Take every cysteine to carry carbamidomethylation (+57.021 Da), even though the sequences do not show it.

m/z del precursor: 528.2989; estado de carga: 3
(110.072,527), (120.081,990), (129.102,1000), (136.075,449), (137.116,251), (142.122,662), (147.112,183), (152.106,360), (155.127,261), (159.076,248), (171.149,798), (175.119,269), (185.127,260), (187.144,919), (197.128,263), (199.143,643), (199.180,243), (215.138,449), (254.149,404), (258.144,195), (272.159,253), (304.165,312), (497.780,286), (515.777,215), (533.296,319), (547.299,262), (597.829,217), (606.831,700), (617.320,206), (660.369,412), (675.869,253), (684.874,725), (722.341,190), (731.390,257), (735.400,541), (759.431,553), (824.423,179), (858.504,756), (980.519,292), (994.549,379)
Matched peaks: 155.13 -> y1 +K(+8), 731.39 -> y7, 994.55 -> y9 +PR(+10), 497.78 -> y9^2, 533.30 -> y10^2 +A, 606.83 -> y11^2 +F, 684.87 -> y13^2 +GV, 735.40 -> y14^2 +T, 215.14 -> b2 +LT, 272.16 -> b3 +G, 597.83 -> b12^2, 137.12 -> y1-H2O, 675.87 -> y13-H2O^2, 197.13 -> b2-H2O, 254.15 -> b3-H2O, 187.14 -> a2, 159.08 -> int TG, 258.14 -> int TGV, 304.17 -> int GVF, 110.07 -> H immonium, 120.08 -> F immonium
Proposed peptide: LTGVFAPR(+10)PSTGPHK(+8) (secure)
Modifications: a heavy SILAC label on R8 and a heavy SILAC label on K15; Formula: C59[13C]12H113N15[15N]6O19; Calculated monoisotopic mass: 1581.8746 Da; Matched intensity: 52%; Bond coverage: 9 of 14; Measured neutral mass: 1581.875 Da; Order taken from the database: P7-R8, P9-G12, P13-H14

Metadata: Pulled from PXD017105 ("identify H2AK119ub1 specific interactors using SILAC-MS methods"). The origin of the sample is Homo sapiens. Sample conditions: strain: HEK293T; material: nuclear extract pull-down; extract: mononucleosome pull-down, in-gel digest; bait: H2AK119ub1 mononucleosome and unmodified H2A mononucleosome mixed. Digestion protease: trypsin. The measurements used Q Exactive as the mass spectrometer and HCD for fragmentation.